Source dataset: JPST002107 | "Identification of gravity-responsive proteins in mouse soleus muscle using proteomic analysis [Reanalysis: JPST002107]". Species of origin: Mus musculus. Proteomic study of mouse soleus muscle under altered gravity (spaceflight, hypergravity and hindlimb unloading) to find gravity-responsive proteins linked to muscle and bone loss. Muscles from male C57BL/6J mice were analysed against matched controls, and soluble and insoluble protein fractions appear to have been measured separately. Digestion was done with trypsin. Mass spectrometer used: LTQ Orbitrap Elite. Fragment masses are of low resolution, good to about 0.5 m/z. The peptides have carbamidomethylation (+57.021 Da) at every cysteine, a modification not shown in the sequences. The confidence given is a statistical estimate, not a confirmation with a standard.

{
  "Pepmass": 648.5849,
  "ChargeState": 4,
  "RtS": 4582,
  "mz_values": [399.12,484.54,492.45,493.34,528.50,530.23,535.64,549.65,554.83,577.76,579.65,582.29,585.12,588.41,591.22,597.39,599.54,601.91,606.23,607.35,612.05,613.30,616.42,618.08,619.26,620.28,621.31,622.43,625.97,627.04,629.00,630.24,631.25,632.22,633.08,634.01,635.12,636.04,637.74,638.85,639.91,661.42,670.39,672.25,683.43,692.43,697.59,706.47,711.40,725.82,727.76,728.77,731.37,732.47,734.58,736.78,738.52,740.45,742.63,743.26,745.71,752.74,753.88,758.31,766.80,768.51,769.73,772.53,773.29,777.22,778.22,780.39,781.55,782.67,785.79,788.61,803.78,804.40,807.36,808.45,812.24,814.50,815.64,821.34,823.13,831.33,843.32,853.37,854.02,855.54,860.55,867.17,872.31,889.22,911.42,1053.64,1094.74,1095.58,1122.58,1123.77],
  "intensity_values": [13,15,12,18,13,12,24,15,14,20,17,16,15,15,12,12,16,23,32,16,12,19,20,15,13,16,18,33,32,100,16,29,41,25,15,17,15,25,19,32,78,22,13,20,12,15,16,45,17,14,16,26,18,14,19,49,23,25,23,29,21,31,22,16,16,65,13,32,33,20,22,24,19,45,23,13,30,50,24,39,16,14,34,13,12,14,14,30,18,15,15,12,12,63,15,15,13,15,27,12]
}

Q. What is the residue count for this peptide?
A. Number of residues: 25.

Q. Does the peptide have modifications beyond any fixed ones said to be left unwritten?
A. None to report.

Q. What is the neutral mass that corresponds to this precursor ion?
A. Multiplying (m/z − 1.00728) by 4 gives a neutral mass of 2590.310 Da.

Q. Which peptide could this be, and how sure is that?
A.
1. RGTGGVDTAAVADVYDISNIDRIGR (98%)

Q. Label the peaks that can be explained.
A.
  616.42 y5
  768.51 y13++
  804.40 y14++
  889.22 y16++
  636.04 b14++

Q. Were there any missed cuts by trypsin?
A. 2 missed: after R1 and R22.

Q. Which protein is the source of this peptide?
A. Creatine kinase S-type, mitochondrial (Ckmt2, Q6P8J7), residues 354 to 378.

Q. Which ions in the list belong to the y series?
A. y5, y13, y14 and y16.